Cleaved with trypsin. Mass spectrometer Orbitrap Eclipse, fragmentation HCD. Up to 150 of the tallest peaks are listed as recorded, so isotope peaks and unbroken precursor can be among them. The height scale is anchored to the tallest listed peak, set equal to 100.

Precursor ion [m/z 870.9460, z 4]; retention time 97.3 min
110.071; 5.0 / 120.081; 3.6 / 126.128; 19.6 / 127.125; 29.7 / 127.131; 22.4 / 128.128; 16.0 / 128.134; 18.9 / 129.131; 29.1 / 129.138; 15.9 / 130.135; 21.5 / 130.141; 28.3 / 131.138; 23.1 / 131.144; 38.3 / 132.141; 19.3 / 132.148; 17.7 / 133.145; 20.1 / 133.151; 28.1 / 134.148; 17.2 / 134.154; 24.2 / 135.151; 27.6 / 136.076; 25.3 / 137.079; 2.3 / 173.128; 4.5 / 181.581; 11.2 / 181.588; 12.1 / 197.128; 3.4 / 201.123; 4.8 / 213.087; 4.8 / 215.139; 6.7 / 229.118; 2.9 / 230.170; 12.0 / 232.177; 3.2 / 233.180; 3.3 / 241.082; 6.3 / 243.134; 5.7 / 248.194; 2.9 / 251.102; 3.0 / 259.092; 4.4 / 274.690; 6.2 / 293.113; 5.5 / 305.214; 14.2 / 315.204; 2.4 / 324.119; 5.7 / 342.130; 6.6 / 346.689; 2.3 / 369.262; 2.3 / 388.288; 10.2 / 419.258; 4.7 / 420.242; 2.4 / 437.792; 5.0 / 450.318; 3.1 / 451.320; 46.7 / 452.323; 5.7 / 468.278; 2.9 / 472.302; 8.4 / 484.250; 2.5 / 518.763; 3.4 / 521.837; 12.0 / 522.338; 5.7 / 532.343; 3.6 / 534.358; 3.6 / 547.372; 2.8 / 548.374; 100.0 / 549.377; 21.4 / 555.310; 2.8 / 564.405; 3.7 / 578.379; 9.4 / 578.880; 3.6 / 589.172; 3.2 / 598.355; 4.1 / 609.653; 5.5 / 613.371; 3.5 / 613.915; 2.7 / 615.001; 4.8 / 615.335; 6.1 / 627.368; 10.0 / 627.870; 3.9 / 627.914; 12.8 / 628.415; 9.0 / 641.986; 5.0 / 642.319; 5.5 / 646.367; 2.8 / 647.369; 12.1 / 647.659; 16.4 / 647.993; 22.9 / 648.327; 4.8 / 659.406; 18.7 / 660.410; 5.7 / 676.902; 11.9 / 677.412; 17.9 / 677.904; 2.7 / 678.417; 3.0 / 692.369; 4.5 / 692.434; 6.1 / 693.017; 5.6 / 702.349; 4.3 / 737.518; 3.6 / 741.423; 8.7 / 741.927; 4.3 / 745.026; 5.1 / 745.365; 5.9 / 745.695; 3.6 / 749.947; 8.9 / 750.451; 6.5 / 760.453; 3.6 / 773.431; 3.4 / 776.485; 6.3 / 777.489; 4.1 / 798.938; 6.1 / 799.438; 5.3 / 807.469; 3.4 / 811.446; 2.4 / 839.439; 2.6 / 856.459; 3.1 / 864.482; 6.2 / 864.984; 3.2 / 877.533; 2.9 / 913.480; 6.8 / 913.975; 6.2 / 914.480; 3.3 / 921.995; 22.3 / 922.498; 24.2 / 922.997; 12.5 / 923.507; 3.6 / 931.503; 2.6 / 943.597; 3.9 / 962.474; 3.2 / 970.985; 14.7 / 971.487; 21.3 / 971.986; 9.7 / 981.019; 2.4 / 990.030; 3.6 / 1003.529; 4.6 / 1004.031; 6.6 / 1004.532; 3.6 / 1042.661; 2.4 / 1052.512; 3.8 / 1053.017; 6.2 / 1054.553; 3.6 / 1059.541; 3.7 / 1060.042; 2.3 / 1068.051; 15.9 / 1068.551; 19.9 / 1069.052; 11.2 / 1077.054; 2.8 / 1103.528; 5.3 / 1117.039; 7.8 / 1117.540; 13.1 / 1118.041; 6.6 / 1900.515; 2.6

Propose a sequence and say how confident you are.
(tmtpro)-K(tmtpro)HS(ph)VLVEDNDDYEIEETVEPK(tmtpro)
Probability: 99%

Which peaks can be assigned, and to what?
imm. H 110.071, reporter ion 126.128, reporter ion 127.125, reporter ion 127.131, reporter ion 128.128, reporter ion 128.134, reporter ion 129.131, reporter ion 129.138, reporter ion 130.135, reporter ion 130.141, reporter ion 131.138, reporter ion 131.144, reporter ion 132.141, reporter ion 132.148, reporter ion 133.145, reporter ion 133.151, reporter ion 134.148, reporter ion 134.154, reporter ion 135.151, imm. Y 136.076, imm. Y iso1 137.079, internal TV-CO 173.128, internal TV 201.123, internal EI-CO 215.139, internal VE 229.118, internal EE-H2O 241.082, internal EI 243.134, internal EE 259.092, y2^2+ 274.690, internal YE 293.113, tag ion 305.214, b1^2+ 369.262, b2^2+ 437.792, y1 451.320, y1 iso1 452.323, b3-H3PO4^2+ 472.302, b4-H3PO4^2+ 521.837, b4-H3PO4^2+ iso1 522.338, y2 548.374, y2 iso1 549.377, b5-H3PO4^2+ 578.379, b5-H3PO4^2+ iso1 578.880, b5^2+ 627.368, b5^2+ iso1 627.870, b6-H3PO4^2+ 627.914, b6-H3PO4^2+ iso1 628.415, b11^3+ 647.659, b11^3+ iso1 647.993, b11^3+ iso2 648.327, y3-H2O 659.406, y3-H2O iso1 660.410, b6^2+ 676.902, y3 677.412, y3 iso1 678.417, b7-H3PO4^2+ 692.434, b1 737.518, b7^2+ 741.423, b7^2+ iso1 741.927, b13^3+ 745.026, b13^3+ iso1 745.365, b13^3+ iso2 745.695, b8-H3PO4^2+ 749.947, b8-H3PO4^2+ iso1 750.451, y4 776.485, y4 iso1 777.489, b8^2+ 798.938, b8^2+ iso1 799.438, b10-H3PO4^2+ 864.482, b10-H3PO4^2+ iso1 864.984, y5 877.533, b10^2+ 913.480, b10^2+ iso1 913.975, b10^2+ iso2 914.480, b11-H3PO4^2+ 921.995, b11-H3PO4^2+ iso1 922.498, b11-H3PO4^2+ iso2 922.997, b11-H3PO4^2+ iso3 923.507, b3-H3PO4 943.597, b11-NH3^2+ 962.474, b11^2+ 970.985, b11^2+ iso1 971.487, b11^2+ iso2 971.986, b12-H3PO4^2+ 1003.529, b12-H3PO4^2+ iso1 1004.031, b12-H3PO4^2+ iso2 1004.532, b4-H3PO4 1042.661, b12^2+ 1052.512, b12^2+ iso1 1053.017, b13-H3PO4^2+ 1068.051, b13-H3PO4^2+ iso1 1068.551, b13-H3PO4^2+ iso2 1069.052, b13^2+ 1117.039, b13^2+ iso1 1117.540, b13^2+ iso2 1118.041

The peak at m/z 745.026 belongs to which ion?
m/z 745.026 corresponds to b13^3+, i.e. the first 13 residues (KHSVLVEDNDDYE), charge 3+.

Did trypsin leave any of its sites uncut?
The enzyme failed to cut after K1, giving a count of 1.

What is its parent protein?
RNA helicase (PF3D7_1459000, Q8IKP1), residues 248 to 268.